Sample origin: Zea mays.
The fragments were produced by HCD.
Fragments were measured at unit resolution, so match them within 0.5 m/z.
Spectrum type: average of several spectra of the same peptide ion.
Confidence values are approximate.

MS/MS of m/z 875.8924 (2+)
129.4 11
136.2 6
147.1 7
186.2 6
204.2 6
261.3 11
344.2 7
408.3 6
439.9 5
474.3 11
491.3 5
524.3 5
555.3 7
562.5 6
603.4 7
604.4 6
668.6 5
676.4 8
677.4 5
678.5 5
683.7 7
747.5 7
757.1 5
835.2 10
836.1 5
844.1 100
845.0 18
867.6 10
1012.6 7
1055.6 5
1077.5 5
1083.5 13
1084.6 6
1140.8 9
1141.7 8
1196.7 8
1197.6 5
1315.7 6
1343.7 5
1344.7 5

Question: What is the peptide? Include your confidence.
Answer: RAMDEYTSEIFM[Oxidation]GGK (prob. 99%)

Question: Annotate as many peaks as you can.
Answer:
a1 or y1-H2O: 129.4
immonium Y: 136.2
y1: 147.1
y2-H2O: 186.2
y2: 204.2
y3: 261.3
y4: 408.3
b4: 474.3
y5: 555.3
b5: 603.4
y6: 668.6
a9: 1055.6
b9: 1083.5
b9 iso1: 1084.6
b10: 1196.7
b10 iso1: 1197.6
a11: 1315.7
b11: 1343.7
b11 iso1: 1344.7

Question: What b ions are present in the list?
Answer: b4, b5, b9, b10 and b11.

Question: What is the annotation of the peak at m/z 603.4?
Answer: m/z 603.4 is assigned as b5, that is, the first 5 residues (RAMDE), charge 1+.